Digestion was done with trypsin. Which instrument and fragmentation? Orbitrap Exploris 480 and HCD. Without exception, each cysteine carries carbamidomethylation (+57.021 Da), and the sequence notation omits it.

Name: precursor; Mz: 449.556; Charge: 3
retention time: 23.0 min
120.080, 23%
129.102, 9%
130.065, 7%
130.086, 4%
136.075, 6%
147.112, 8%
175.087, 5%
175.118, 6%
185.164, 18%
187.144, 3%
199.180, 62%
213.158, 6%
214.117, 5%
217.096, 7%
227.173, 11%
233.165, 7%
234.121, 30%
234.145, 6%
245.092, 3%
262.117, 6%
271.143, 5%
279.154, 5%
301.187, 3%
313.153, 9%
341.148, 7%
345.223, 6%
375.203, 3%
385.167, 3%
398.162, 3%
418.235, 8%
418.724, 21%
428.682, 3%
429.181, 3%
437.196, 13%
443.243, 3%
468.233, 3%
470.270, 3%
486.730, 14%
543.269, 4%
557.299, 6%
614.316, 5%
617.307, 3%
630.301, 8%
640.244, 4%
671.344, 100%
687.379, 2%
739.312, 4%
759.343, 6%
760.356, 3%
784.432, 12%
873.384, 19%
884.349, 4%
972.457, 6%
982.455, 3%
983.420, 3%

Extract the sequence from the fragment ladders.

With a charge of 3+, the precursor at m/z 449.556 amounts to 1345.646 Da as a neutral molecule.

y ions read from the C-terminal end; the starting point is water plus a proton (19.018):
y1 147.112: +128.094 = K
y2 234.145: +87.033 = S
y4 470.270: +236.125 = a mass that would fit H + V
y5 630.301: +160.031 = C(+57.02)
y6 759.343: +129.042 = E
y7 873.384: +114.041 = N
y8 972.457: +99.073 = V
What remains between the final y ion and the whole peptide (MH+)? 374.20 = residues not identified by this step

From a start of one proton (1.007), the b ions read from the N-terminal end:
b2 262.117: +261.110 = a mass that would fit F + N
b3 375.203: +113.086 = L/I

So far the sequence reads [gap 261.110]LVNEC[gap 236.125]SK, with masses in place of the unread parts. L is written for L/I.

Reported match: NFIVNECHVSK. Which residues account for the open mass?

The gap of 261.110 is NF, calculated 261.111.
The gap of 236.125 is HV, calculated 236.127.
Its calculated mass is 1345.645 Da, and the precursor gives 1345.646.

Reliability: almost certain
Fragment annotation: a2 234.12 | imm. F 120.08 | y7 873.38 | y8^2+ 486.73 | y7^2+ 437.20 | y1-H2O 129.10 | y1 147.11 | y5 630.30 | y8 972.46 | y6 759.34 | b2 262.12 | y2 234.15 | y1-NH3 130.09 | y9^2+ 543.27 | b2-NH3 245.09 | y7-NH3^2+ isotope 429.18 | y4 470.27 | y7-NH3^2+ 428.68 | b3 375.20